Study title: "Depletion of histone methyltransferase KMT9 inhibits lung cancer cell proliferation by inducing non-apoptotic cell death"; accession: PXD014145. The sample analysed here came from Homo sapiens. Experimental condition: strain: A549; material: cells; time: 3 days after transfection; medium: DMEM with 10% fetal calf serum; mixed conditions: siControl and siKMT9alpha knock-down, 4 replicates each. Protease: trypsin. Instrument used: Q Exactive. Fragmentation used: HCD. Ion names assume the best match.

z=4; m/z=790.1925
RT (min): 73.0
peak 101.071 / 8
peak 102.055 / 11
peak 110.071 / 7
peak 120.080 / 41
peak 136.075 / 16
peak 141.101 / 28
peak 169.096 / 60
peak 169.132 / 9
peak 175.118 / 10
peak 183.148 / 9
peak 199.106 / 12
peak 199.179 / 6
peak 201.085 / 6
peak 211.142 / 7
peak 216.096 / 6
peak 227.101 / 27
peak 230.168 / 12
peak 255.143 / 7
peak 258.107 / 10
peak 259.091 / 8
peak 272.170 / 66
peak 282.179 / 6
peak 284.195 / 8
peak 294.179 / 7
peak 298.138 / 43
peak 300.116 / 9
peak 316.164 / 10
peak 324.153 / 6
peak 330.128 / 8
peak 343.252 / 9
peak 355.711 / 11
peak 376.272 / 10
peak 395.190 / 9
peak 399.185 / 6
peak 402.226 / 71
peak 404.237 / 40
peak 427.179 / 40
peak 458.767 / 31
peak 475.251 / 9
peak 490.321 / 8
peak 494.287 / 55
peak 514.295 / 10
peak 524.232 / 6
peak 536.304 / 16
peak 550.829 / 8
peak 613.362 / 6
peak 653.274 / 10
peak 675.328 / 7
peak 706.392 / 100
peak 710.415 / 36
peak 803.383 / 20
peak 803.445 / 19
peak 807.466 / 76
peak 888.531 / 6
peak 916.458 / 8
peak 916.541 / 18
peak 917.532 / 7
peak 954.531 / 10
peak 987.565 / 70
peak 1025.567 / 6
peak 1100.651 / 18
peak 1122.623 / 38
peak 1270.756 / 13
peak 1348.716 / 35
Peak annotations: {"102.055": "immonium E", "120.080": "immonium F", "141.101": "internal PA-28", "169.096": "internal PA", "175.118": "y1", "183.148": "internal PL-28", "199.106": "internal EP-28", "201.085": "internal AE", "211.142": "internal PL", "227.101": "internal EP", "230.168": "cleaved tag", "255.143": "y2-17", "259.091": "internal EE", "272.170": "y2", "282.179": "internal PLA", "284.195": "internal LLG", "294.179": "internal PPV", "298.138": "internal PAE", "316.164": "internal PAF", "324.153": "internal PEP", "330.128": "internal AEE", "343.252": "b1", "355.711": "y6(2+)", "395.190": "internal PEPA", "404.237": "y7(2+)", "427.179": "internal PAEE", "490.321": "b2", "514.295": "y4", "524.232": "internal PAEEP", "536.304": "internal PPVLE", "613.362": "y5", "653.274": "internal PAEEPE", "706.392": "b4", "710.415": "y6", "803.445": "b5", "807.466": "y7", "954.531": "y8", "987.565": "b7", "1025.567": "y9", "1100.651": "b8", "1122.623": "y10", "1270.756": "b10", "1348.716": "y12"}
ID: [+229.1629]-LFTDPLALLGLPAEEPEPAFPPVLEPR
Chance of being right: 0.99
Modifications: a TMT 6/10/11-plex tag on the N-terminus; Molecular formula: C147[13C]4H234N31[15N]O41; Monoisotopic mass: 3156.7314 Da; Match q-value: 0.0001; Source protein: Signal-induced proliferation-associated protein 1 (SIPA1, Q96FS4); Location: 88-114; Measured neutral mass: 3156.741 Da